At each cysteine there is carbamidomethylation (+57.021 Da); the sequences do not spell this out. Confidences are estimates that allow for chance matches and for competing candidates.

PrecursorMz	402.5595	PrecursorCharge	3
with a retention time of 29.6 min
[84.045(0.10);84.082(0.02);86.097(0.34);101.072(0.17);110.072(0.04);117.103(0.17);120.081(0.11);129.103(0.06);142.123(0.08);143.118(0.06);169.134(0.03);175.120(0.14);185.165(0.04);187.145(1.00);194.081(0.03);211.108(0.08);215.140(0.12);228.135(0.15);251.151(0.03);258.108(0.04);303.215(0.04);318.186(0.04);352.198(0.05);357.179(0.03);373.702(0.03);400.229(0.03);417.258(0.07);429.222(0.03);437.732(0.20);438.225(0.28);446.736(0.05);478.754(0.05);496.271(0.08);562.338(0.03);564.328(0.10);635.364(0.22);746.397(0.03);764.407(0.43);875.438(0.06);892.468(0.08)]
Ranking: {"TIVQEAFNKR": "very high"}
Modified residues: none; Formula: C53H88N16O16; Calculated mass: 1204.6564 Da; Intensity explained: 84%; Bonds covered: 8 of 9; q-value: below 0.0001; From protein: Uncharacterized protein (FUG_LOCUS179025, A0A2H3GVB2); Location: 225-234; Taxon: Gibberella zeae; Measured neutral mass: 1204.657 Da
Fragment annotation:
| m/z | ion |
|---|---|
| 84.045 | imm E-H2O |
| 84.082 | imm K-NH3 |
| 86.097 | imm L/I |
| 101.072 | imm Q |
| 120.081 | imm F |
| 175.120 | y1 |
| 187.145 | a2 |
| 215.140 | b2 |
| 228.135 | int(VQ) |
| 258.108 | int(QE) |
| 303.215 | y2 |
| 318.186 | y5++ |
| 357.179 | int(VQE) |
| 373.702 | y6-H2O++ |
| 400.229 | y3-NH3 |
| 417.258 | y3 |
| 437.732 | y7-H2O++ |
| 438.225 | y7-NH3++ |
| 446.736 | y7++ |
| 496.271 | y8++ |
| 564.328 | y4 |
| 635.364 | y5 |
| 746.397 | y6-H2O |
| 764.407 | y6 |
| 875.438 | y7-NH3 |
| 892.468 | y7 |

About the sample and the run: organism=Fusarium graminearum. Recorded for this sample: extract: stress granule-enriched fraction. Proteins were cut into peptides with trypsin. Acquired on Q Exactive.